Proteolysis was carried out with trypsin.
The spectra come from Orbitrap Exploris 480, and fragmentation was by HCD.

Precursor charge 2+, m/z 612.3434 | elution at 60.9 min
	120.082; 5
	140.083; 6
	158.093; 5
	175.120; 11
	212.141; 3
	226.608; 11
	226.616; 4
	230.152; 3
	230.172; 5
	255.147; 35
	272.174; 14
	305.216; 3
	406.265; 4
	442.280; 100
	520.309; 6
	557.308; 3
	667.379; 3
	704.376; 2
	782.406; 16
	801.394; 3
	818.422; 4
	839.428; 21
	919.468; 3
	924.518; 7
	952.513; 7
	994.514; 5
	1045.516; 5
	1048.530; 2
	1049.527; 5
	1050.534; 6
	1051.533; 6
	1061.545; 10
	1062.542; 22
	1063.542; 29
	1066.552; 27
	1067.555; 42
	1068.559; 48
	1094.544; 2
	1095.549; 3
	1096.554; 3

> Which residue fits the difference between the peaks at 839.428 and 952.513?
The peaks are 113.085 apart, matching leucine or isoleucine (L/I) with residue mass 113.084.

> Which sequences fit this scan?
(+304.21)-TNFDGLPR
Match confidence: 99%
Close rivals: -

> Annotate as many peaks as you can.
- 120.082: Imm-F
- 158.093: y1-17
- 175.120: y1
- 255.147: y2-17
- 272.174: y2
- 305.216: whole tag
- 406.265: b1
- 442.280: y4
- 520.309: b2
- 557.308: y5
- 667.379: b3
- 704.376: y6
- 782.406: b4
- 801.394: y7-17
- 818.422: y7
- 839.428: b5
- 924.518: a6
- 952.513: b6

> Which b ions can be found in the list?
b1, b2, b3, b4, b5 and b6.

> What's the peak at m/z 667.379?
At m/z 667.379 the ion is b3, which denotes the first 3 residues (TNF), charge 1+.

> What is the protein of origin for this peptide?
FSD1-like protein (Fsd1l, Q8BYN5), residues 205 to 212.